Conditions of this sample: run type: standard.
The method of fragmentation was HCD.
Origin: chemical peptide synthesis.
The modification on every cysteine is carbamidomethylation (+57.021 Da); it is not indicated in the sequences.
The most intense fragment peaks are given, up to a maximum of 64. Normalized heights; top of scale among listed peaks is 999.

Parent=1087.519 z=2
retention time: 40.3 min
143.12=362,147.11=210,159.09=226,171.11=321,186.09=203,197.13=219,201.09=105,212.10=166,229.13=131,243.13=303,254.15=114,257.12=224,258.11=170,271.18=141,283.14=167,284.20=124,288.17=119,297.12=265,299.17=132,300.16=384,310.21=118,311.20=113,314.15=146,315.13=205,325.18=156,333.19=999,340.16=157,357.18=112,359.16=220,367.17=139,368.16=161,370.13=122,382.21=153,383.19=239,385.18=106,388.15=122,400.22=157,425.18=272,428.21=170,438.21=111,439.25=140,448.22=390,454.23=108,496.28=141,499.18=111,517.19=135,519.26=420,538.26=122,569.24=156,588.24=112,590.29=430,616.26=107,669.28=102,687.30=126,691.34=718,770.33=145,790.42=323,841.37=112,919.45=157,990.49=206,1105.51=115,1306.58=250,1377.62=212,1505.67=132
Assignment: GILEGAGAGAAGGSDAEVTAADWK (99%)
Mods: none
Calculated monoisotopic mass: 2173.0287 Da
Share of listed intensity explained: 57%
Bond coverage: 15 of 23
Order not shown by the fragments: G1-I2, E4-A8, G9-A10, G12-S14
Ions assigned: y2 (333.19), y6 (691.34), y5 (590.29), y4 (519.26), y3 (448.22), int LEG (300.16), a2 (143.12), y7 (790.42), b2 (171.11), int LE (243.13), y13 (1306.58), imm. W (159.09), int GAGA (257.12), int TAAD (359.16), y14 (1377.62), y1 (147.11), y9 (990.49), int EGAG (315.13), int GAG (186.09), int EGA (258.11), y8 (919.45), y16 (1505.67), b3 (284.20), y10 (1105.51), int AE (201.09)